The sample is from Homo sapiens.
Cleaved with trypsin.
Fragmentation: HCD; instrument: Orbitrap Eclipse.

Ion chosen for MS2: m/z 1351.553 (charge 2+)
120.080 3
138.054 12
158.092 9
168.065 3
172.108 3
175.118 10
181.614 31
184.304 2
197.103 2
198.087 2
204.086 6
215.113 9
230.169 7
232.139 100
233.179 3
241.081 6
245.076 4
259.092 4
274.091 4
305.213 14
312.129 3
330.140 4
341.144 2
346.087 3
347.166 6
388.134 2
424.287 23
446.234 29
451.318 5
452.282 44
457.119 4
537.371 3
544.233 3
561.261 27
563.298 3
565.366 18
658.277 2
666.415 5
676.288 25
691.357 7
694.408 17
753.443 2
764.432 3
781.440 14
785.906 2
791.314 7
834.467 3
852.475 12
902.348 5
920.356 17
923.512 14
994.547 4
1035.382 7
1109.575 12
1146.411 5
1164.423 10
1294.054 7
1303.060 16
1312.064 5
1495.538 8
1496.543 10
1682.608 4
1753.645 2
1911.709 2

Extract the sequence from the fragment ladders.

The precursor at m/z 1351.553, charge 2+, has a neutral mass of 2701.091 Da.

Series: y; read from: C-terminus; start: water plus a proton (19.018):
y1 175.118: +156.100 = R
y2 232.139: +57.021 = G
y3 347.166: +115.027 = D
y4 446.234: +99.068 = V
y5 561.261: +115.027 = D
y6 676.288: +115.027 = D
y7 791.314: +115.026 = D
y8 920.356: +129.042 = E
y9 1035.382: +115.026 = D
y10 1164.423: +129.041 = E
The last y ion falls 1537.68 short of MH+, which corresponds to an unassigned stretch

Series: b; read from: N-terminus; start: a proton (1.007):
b1 452.282: +451.275 = F with the terminal +304.21
b2 565.366: +113.084 = L/I
b3 694.408: +129.042 = E
b4 781.440: +87.032 = S
b5 852.475: +71.035 = A
b6 923.512: +71.037 = A
b7 994.547: +71.035 = A
b8 1109.575: +115.028 = D

Given the precursor mass, the b ion at 1109.575 and the y ion at 1164.423 break bonds that are 429.11 apart: an unassigned stretch

That gives (tmtpro)-FLESAAAD(429.11 Da)EDEDDDVDGR; these steps do not settle the rest. L is written for L/I.

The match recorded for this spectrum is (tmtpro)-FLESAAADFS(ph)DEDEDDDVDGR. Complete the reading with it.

429.11 = FS(ph)D (calculated 429.094)
Its calculated mass is 2701.088 Da, and the precursor gives 2701.091.

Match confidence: almost certain
Identified fragments: imm. F 120.080, y1-NH3 158.092, y1 175.118, y2-NH3 215.113, y2 232.139, internal-DE 245.076, cleaved tag 305.213, y3-NH3 330.140, internal-DDD 346.087, y3 347.166, a1 424.287, y4 446.234, b1 452.282, a2 537.371, y5-NH3 544.233, y5 561.261, b2 565.366, y6-H2O 658.277, a3 666.415, y6 676.288, b3 694.408, a4 753.443, b4 781.440, y7 791.314, b5-H2O 834.467, b5 852.475, y8-H2O 902.348, y8 920.356, b6 923.512, b7 994.547, y9 1035.382, b8 1109.575, y10-H2O 1146.411, y10 1164.423, y13-H3PO4 1495.538, y13-H3PO4 isotope 1496.543